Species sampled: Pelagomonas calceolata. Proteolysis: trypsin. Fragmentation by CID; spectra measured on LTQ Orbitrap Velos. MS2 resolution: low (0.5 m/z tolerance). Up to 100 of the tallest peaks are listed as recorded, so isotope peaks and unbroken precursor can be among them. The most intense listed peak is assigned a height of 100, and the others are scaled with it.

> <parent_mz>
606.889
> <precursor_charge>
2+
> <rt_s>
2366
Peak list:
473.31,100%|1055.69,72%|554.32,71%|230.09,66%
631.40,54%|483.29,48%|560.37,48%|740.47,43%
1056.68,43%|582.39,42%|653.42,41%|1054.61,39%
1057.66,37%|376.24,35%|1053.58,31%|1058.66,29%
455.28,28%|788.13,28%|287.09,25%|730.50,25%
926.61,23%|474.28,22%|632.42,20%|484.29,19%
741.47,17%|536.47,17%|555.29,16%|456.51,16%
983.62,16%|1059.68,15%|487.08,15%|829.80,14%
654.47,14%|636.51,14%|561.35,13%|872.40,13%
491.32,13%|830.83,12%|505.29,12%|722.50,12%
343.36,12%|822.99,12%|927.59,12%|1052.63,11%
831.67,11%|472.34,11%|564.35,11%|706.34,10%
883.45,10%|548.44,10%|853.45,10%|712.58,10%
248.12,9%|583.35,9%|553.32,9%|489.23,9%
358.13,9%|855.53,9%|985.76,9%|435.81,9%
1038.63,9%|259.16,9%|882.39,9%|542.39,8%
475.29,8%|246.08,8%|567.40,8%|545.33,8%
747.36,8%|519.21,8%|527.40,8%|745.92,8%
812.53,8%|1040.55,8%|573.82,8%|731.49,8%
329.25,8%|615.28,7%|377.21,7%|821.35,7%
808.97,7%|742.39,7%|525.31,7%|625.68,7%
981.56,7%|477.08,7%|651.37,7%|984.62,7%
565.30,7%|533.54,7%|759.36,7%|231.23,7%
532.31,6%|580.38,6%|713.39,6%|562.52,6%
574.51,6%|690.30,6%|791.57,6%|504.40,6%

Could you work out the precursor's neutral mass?
It is 1211.763 Da, since (m/z − 1.00728) × 2 gives that value.

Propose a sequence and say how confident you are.
[TMT6plex]-GPVVASPK[TMT6plex] (confidence 0.99)

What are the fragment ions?
473.31 (y(2)), 631.40 (y(4)), 483.29 (b(3)), 560.37 (y(3)), 740.47 (b(6)), 582.39 (b(4)), 653.42 (b(5)), 376.24 (y(1)), 455.28 (a(3) or y(2)-H2O), 287.09 (b(1)), 730.50 (y(5)), 926.61 (y(7)), 474.28 (y(2) iso1), 632.42 (y(4) iso1), 484.29 (b(3) iso1), 741.47 (b(6) iso1), 654.47 (b(5) iso1), 561.35 (y(3) iso1), 722.50 (b(6)-H2O), 927.59 (y(7) iso1), 564.35 (b(4)-H2O), 583.35 (b(4) iso1), 259.16 (a(1)), 542.39 (y(3)-H2O), 812.53 (y(6)-NH3), 731.49 (y(5) iso1), 377.21 (y(1) iso1)